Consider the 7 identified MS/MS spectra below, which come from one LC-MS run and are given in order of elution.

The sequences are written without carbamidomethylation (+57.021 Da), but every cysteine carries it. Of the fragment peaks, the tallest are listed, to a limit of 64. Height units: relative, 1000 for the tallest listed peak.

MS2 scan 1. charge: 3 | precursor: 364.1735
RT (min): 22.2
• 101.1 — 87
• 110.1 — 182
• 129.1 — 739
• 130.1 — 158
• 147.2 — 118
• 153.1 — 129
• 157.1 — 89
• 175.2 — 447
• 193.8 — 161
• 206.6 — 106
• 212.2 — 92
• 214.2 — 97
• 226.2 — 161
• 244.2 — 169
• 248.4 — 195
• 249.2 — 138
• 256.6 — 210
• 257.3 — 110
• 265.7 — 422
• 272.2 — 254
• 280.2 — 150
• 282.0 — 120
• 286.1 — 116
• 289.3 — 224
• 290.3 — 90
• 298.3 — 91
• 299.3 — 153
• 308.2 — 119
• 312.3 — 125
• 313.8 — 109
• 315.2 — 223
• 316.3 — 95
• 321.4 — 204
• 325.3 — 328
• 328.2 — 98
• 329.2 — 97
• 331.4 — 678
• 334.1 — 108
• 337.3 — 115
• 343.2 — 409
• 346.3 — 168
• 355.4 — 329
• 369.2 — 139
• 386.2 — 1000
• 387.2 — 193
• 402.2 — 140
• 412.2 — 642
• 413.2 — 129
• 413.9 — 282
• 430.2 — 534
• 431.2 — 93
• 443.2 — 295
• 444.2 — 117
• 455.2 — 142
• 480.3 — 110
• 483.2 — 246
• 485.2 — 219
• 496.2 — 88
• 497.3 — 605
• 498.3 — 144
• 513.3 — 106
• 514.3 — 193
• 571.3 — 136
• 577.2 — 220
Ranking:
1. RGESM[+15.9949]QPNR: 99%
Mass error: +0.1 ppm | Source protein: Eukaryotic translation initiation factor 3 subunit G (Eif3g, Q9Z1D1)
Peak identities: 129.1 a1; 157.1 y1-H2O; 175.2 y1; 214.2 b2; 272.2 y2-NH3; 289.3 b5 2+ or y2; 315.2 a3; 331.4 y5 2+; 343.2 b3; 369.2 y3-NH3; 386.2 y3; 387.2 y3 isotope; 430.2 b4; 431.2 b4 isotope; 514.3 y4; 577.2 b5

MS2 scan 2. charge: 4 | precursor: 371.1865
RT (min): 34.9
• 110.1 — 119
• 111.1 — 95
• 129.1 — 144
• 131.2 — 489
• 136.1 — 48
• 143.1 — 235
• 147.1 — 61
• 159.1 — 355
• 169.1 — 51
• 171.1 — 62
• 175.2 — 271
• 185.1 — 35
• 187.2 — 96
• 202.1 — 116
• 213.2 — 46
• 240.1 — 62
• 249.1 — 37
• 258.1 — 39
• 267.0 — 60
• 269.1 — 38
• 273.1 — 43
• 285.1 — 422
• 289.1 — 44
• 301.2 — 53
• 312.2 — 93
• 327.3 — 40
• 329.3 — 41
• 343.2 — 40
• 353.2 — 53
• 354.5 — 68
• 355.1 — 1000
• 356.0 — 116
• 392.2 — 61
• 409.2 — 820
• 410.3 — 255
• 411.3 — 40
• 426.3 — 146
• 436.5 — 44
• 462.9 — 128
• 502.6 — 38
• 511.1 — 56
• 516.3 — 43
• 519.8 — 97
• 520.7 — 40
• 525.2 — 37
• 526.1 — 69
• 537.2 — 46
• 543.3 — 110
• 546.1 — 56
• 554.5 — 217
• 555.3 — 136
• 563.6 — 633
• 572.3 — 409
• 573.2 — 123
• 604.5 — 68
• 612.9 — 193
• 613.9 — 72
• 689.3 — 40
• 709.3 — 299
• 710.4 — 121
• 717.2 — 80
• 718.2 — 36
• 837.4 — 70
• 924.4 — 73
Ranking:
1. VSAVSNSQHYPHR: 99%
Mass error: -0.2 ppm | Source protein: Histone-lysine N-methyltransferase SETD5 (Setd5, Q5XJV7)
Peak identities: 110.1 imm H; 136.1 imm Y; 159.1 a2; 169.1 b2-H2O; 175.2 y1; 187.2 b2; 240.1 b3-H2O; 258.1 b3; 312.2 y2; 355.1 y5 2+; 392.2 y3-NH3; 409.2 y3; 410.3 y3 isotope; 426.3 b5-H2O; 462.9 y7 2+; 519.8 y8 2+; 537.2 b10 2+; 563.6 y9 2+; 572.3 y4; 573.2 y4 isotope; 612.9 y10 2+; 709.3 y5; 710.4 y5 isotope; 837.4 y6; 924.4 y7

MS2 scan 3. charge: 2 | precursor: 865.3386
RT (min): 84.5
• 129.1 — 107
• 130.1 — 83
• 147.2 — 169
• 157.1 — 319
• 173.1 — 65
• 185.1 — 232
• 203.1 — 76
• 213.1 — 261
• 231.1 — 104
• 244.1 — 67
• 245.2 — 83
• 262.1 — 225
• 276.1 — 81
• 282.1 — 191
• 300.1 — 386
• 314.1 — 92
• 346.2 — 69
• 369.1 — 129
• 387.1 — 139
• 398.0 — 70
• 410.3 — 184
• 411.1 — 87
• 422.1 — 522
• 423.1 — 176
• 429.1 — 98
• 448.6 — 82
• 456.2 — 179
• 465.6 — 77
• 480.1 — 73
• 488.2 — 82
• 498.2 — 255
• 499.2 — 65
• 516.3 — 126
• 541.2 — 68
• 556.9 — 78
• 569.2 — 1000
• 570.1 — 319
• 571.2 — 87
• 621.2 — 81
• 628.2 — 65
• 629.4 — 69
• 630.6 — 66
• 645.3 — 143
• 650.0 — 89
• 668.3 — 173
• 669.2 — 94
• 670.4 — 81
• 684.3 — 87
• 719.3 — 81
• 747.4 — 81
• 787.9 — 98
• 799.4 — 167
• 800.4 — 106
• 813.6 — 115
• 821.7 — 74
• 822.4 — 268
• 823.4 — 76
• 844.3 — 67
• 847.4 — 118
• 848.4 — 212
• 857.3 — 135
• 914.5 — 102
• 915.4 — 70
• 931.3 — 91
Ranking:
1. SPDSEEGNDMVFCDK: 99%
Mass error: +1.1 ppm | Source protein: Protein Jade-3 (Jade3, Q6IE82)
Peak identities: 129.1 y1-H2O; 147.2 y1; 157.1 a2; 185.1 b2; 244.1 y2-H2O; 262.1 y2; 282.1 b3-H2O; 300.1 b3; 369.1 b4-H2O; 387.1 b4; 422.1 y3; 423.1 y3 isotope; 488.2 a5; 498.2 b5-H2O; 499.2 b5-H2O isotope; 516.3 b5; 569.2 y4; 570.1 y4 isotope; 628.2 b6-NH3; 645.3 b6; 668.3 y5; 669.2 y5 isotope; 684.3 b7-H2O; 799.4 y6; 800.4 y6 isotope; 914.5 y7; 915.4 y7 isotope; 931.3 b9

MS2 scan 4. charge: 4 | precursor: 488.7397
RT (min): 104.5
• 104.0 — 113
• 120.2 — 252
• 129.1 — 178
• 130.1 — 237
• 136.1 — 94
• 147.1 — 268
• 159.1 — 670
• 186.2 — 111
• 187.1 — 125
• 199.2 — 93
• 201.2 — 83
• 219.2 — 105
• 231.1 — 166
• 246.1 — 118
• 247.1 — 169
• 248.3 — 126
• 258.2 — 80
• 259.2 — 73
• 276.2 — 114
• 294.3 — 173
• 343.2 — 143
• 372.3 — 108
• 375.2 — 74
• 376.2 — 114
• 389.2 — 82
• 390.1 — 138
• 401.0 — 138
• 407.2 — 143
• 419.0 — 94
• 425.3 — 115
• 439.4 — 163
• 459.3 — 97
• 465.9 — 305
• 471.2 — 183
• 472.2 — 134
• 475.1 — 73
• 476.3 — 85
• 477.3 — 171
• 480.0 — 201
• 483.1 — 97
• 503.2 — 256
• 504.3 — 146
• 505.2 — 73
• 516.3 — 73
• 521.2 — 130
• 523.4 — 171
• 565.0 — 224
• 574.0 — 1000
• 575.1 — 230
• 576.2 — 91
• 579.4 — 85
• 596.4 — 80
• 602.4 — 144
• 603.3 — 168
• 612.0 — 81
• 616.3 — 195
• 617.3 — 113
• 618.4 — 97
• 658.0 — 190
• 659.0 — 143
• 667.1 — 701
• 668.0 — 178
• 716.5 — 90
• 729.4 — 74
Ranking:
1. QFMNVWTDHEKEIFK: 99%
Mass error: -0.1 ppm | Source protein: Nuclear receptor corepressor 1 (Ncor1, Q60974)
Peak identities: 104.0 imm M; 120.2 imm F; 129.1 y1-H2O; 147.1 y1; 159.1 imm W; 258.2 b2-H2O; 276.2 b2; 294.3 y2; 389.2 b3-H2O or y3-H2O; 390.1 b3-NH3 or y3-NH3; 407.2 y3 or b3; 465.9 y7 2+; 521.2 b4; 523.4 y8 2+; 574.0 y9 2+; 667.1 y10 2+; 716.5 y11 2+

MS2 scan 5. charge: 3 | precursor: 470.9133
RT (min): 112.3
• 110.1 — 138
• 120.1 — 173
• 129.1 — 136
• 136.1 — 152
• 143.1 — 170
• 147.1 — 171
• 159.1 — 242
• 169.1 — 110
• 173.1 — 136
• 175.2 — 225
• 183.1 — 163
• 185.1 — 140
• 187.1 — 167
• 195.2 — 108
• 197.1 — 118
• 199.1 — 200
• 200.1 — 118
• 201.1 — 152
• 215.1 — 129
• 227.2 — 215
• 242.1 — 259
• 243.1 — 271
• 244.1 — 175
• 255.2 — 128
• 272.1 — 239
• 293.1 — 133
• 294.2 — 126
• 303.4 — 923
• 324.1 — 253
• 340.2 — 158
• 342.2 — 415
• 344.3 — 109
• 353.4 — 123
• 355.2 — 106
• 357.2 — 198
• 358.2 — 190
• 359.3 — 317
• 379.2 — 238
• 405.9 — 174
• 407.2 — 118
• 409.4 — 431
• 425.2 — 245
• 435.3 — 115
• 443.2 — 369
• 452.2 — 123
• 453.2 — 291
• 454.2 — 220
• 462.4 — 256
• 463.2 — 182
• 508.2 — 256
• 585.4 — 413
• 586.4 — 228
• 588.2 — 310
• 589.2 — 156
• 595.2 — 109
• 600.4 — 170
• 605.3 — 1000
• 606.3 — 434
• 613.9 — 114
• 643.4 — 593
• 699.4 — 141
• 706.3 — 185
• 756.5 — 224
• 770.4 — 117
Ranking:
1. IEYVTVTPEGFR: 99%
Mass error: -0.7 ppm
Peak identities: 120.1 imm F; 136.1 imm Y; 175.2 y1; 215.1 a2; 243.1 b2; 303.4 y5 2+; 353.4 b6 2+; 379.2 y3; 443.2 b8-H2O 2+; 452.2 b8 2+; 508.2 y4; 588.2 b5-H2O or y5-NH3; 605.3 y5; 706.3 y6

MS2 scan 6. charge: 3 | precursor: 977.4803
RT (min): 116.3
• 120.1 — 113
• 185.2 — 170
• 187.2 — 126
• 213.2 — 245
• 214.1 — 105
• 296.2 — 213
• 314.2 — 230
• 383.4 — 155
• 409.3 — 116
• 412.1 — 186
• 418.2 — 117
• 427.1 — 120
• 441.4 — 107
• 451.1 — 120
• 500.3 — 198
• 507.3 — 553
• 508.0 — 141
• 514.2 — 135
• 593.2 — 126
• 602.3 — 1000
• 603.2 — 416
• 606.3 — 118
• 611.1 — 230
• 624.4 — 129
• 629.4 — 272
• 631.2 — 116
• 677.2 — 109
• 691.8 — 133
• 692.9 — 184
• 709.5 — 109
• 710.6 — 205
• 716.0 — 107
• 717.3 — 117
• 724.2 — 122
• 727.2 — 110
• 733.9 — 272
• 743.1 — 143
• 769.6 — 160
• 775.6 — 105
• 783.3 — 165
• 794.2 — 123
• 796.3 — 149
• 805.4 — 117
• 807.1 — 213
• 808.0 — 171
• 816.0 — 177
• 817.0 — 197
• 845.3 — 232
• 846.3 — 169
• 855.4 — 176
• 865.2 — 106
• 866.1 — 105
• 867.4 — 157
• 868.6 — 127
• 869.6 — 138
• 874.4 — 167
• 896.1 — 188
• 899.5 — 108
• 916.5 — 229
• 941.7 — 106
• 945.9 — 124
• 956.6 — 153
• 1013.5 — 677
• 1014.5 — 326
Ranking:
1. IVTISDPNNAGCSATM[+15.9949]VAVPAGADPSTVAK: 90%
Mass error: +1.0 ppm | Source protein: AT-rich interactive domain-containing protein 2 (Arid2, E9Q7E2)
Peak identities: 185.2 a2; 213.2 b2; 296.2 b3-H2O; 314.2 b3; 418.2 y4; 507.3 y11 2+; 602.3 y6; 603.2 y6 isotope; 629.4 b6; 717.3 y7; 816.0 b16-H2O 2+; 845.3 y9 or y18 2+; 874.4 b17 2+; 916.5 y10; 1013.5 y11; 1014.5 y11 isotope

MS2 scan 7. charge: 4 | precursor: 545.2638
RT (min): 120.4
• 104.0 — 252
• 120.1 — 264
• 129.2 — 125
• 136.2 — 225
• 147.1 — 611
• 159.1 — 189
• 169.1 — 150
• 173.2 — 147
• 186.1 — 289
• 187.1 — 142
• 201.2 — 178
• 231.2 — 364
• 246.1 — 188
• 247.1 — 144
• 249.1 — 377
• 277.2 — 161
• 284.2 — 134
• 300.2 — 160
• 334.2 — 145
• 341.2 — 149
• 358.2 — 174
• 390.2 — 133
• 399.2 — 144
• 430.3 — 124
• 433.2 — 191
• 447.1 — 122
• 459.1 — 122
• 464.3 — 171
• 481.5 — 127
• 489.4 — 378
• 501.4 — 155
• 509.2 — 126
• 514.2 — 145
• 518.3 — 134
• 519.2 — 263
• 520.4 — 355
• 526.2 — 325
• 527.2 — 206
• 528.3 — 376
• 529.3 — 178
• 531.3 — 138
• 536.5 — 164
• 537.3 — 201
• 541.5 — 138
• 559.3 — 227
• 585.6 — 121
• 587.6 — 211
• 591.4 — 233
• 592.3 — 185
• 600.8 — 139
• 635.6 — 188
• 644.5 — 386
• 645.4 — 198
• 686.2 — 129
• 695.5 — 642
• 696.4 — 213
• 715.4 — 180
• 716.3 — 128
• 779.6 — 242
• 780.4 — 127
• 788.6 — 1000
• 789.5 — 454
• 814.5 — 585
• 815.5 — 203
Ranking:
1. [-17.0265]-QFMNVWTDHEKEIFKDK: 99%
Mass error: +0.4 ppm | Source protein: Nuclear receptor corepressor 1 (Ncor1, Q60974)
Peak identities: 104.0 imm M; 120.1 imm F; 129.2 y1-H2O; 147.1 y1; 159.1 imm W; 231.2 a2; 390.2 y3 or b3; 526.2 y12 3+; 537.3 y4; 587.6 y9 2+; 695.5 y11 2+; 779.6 y6; 788.6 y12 2+

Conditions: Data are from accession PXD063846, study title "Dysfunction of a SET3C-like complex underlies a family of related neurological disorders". This one is from Mus musculus. The study asks how neurodevelopmental disorder genes TBLR1, ANKRD11 and SETD5 assemble with the NCoR corepressor into a SET3C-like complex, and whether pathogenic missense mutations disrupt it. Tagged wild-type or mutant baits (TBLR1-mCherry in TBLR1-null Flp-In T-REx 293 cells, EGFP-ANKRD11, EGFP-SETD5) were immunoprecipitated in triplicate transfections and co-purifying proteins were identified by mass spectrometry. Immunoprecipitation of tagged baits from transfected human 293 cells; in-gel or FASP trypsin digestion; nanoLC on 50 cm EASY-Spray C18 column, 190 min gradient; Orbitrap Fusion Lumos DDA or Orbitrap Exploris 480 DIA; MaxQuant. Protease for the digest: trypsin. Fragmentation by HCD. Fragments were measured at unit resolution, so match them within 0.5 m/z.